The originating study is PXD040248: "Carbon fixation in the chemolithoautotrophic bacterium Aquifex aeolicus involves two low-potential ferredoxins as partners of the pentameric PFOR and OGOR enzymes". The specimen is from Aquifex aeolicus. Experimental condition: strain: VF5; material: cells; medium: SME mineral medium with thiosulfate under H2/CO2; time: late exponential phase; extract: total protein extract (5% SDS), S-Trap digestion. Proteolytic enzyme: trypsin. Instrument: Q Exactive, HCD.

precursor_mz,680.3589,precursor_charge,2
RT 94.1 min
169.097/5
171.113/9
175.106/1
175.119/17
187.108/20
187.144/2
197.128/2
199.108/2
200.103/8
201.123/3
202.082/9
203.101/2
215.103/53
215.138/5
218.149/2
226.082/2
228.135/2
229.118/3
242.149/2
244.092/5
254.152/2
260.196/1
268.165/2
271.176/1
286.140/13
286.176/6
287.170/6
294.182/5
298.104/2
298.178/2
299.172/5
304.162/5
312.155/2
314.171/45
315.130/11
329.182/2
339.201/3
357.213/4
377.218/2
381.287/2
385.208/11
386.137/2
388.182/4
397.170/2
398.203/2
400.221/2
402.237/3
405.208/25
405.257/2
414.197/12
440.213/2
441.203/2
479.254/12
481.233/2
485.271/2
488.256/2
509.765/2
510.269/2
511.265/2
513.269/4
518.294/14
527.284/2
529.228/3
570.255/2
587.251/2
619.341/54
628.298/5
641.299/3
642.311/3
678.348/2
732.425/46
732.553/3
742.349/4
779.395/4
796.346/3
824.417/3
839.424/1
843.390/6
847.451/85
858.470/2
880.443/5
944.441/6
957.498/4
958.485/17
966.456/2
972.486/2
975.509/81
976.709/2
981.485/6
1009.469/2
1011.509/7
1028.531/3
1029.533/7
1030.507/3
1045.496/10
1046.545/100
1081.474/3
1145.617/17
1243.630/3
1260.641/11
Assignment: VDVAQDITITER
Certainty: almost certain, 99%
PTMs: none; Molecular formula: C57H98N16O22; Mass error: -0.7 ppm; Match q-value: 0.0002; Observed mass: 1358.703 Da; Peptide ends: one end was not made by the enzyme; Order taken from the database: none
Peak labels: 171.113 [int(VA)], 175.119 [y1], 187.108 [a2], 187.144 [int(IT-28)], 197.128 [int(IT-18)], 200.103 [int(AQ)], 201.123 [int(DI-28)], 215.103 [b2], 215.138 [int(IT)], 229.118 [int(DI)], 244.092 [int(QD)], 286.140 [int(DVA)], 286.176 [a3], 299.172 [int(VAQ)], 304.162 [y2], 314.171 [b3], 315.130 [int(AQD)], 357.213 [a4], 385.208 [b4], 388.182 [y3-17], 405.208 [y3], 414.197 [int(DVAQ)], 479.254 [y8-18^2], 485.271 [a5], 488.256 [y8^2], 513.269 [b5], 518.294 [y4], 619.341 [y5], 628.298 [b6], 732.425 [y6], 824.417 [b8-18], 847.451 [y7], 957.498 [y8-18], 958.485 [y8-17], 975.509 [y8], 1028.531 [y9-18], 1046.545 [y9], 1145.617 [y10], 1260.641 [y11]